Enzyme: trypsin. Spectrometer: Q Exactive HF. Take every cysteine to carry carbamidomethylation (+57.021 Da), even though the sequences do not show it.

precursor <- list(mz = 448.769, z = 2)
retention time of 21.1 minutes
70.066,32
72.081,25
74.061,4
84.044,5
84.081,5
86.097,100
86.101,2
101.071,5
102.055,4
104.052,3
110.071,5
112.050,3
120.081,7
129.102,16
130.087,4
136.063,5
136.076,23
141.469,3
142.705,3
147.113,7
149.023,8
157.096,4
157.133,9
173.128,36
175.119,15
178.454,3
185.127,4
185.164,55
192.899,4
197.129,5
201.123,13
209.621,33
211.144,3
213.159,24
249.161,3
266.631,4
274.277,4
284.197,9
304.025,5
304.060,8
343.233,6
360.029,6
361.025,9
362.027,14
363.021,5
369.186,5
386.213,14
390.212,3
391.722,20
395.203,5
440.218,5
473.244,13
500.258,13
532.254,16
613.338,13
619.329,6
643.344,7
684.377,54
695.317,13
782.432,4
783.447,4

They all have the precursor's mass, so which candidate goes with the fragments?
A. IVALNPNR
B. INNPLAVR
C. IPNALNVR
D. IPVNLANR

A

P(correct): 0.99
Matched peaks:
70.066 immonium P
72.081 immonium V
86.097 immonium L/I
157.133 internal-AL-CO
175.119 y1
185.127 internal-AL
185.164 a2
213.159 b2
284.197 b3
369.186 y3-NH3
386.213 y3
500.258 y4
613.338 y5
684.377 y6
783.447 y7